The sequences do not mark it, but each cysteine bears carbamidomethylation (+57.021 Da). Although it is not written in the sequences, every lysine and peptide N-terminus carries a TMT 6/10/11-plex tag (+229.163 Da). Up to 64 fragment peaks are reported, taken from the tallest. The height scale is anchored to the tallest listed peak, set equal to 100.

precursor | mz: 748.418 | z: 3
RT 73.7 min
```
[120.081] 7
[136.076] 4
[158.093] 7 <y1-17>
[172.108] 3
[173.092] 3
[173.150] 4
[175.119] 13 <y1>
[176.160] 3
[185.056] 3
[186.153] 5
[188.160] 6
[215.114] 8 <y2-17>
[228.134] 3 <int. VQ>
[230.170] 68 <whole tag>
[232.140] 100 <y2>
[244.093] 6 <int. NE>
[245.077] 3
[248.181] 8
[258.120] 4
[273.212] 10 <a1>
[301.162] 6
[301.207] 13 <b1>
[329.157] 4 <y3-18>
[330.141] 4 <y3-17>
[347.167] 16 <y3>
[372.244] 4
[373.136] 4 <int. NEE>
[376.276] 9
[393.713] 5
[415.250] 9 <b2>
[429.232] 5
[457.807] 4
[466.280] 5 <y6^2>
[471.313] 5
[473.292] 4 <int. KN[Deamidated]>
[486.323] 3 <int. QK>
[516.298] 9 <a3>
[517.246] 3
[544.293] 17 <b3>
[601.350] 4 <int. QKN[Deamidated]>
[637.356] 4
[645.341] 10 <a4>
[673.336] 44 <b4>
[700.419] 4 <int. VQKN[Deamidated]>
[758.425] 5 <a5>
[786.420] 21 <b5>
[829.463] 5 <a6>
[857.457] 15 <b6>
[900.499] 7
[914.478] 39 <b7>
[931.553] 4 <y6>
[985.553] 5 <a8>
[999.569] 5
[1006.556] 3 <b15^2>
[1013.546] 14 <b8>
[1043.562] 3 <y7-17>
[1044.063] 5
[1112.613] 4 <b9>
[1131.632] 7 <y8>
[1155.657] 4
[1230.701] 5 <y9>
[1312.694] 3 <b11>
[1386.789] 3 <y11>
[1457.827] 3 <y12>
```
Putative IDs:
  ANEELAGVVAEVQKN[Deamidated]GR	99%
PTMs: deamidation on N15; Molecular formula: C90[13C]8H165N25[15N]2O32; Explained intensity: 81%; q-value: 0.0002; Protein: Arginase-1 (Arg1, Q61176); Position in protein: 76-92; Taxon: Mus musculus; Measured neutral mass: 2242.232 Da; Stretches of unproven order: A10-E11, V12-K14

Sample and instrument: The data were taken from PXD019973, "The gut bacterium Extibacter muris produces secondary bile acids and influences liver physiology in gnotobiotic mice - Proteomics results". In terms of species, the sample is from Mus musculus. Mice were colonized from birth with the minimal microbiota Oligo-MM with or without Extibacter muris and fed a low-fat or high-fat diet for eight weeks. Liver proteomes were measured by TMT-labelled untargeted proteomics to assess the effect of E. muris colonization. Sample details: material: liver. Digestion of the proteins employed trypsin. Instrument | Q Exactive HF.